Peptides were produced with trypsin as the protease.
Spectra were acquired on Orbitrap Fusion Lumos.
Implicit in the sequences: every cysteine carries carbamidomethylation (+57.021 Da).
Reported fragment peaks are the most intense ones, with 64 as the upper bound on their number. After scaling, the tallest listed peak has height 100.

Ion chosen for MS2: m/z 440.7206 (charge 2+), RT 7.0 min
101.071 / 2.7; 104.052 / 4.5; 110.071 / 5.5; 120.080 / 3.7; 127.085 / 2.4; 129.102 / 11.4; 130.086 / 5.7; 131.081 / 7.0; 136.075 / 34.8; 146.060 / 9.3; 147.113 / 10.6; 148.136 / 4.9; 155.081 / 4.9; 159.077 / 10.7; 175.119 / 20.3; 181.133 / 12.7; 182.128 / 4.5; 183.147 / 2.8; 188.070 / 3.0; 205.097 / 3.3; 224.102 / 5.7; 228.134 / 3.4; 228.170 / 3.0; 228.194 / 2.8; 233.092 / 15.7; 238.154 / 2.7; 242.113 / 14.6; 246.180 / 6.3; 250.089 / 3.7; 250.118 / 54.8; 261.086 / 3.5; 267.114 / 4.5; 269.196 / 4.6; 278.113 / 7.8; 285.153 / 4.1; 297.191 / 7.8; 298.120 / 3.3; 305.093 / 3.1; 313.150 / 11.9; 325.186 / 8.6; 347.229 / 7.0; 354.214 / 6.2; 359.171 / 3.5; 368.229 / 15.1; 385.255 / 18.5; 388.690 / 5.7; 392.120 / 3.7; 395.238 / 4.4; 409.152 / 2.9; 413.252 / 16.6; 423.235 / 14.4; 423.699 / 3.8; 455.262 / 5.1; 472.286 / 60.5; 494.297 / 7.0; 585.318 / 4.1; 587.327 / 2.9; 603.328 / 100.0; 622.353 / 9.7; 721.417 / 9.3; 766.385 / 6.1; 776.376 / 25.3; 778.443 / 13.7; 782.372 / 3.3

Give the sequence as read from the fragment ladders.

The 2+ precursor at m/z 440.7206 corresponds to a neutral mass of 879.427 Da.

We read the y series from the C-terminus, starting from water plus a proton (19.018):
y1 175.119: +156.101 = R
y3 385.255: +210.136 = a gap consistent with L/I + P
y4 472.286: +87.031 = S
y5 603.328: +131.042 = M
y6 766.385: +163.057 = Y
Subtracting the last y ion from MH+: 114.05 = N

b-ion ladder, read starting at the N-terminus, from a single proton (1.007):
b2 278.113: +277.106 = a gap consistent with N + Y
b3 409.152: +131.039 = M

So far the sequence reads NYMS{210.136}R, with masses in place of the unread parts.

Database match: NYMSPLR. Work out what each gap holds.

Gap 210.136 -> PL (210.137)
Peptide mass: 879.427 Da (calculated).

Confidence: 99%
Annotation:
y1 175.119
y3 385.255
y4 472.286
y5 603.328
y6 766.385
b2 278.113
b3 409.152
y3-NH3 368.229
y4-NH3 455.262
y4-NH3 2+ 228.134
y5-H2O 585.318
b2-NH3 261.086
a2 250.118
Imm-M 104.052
Imm-Y 136.075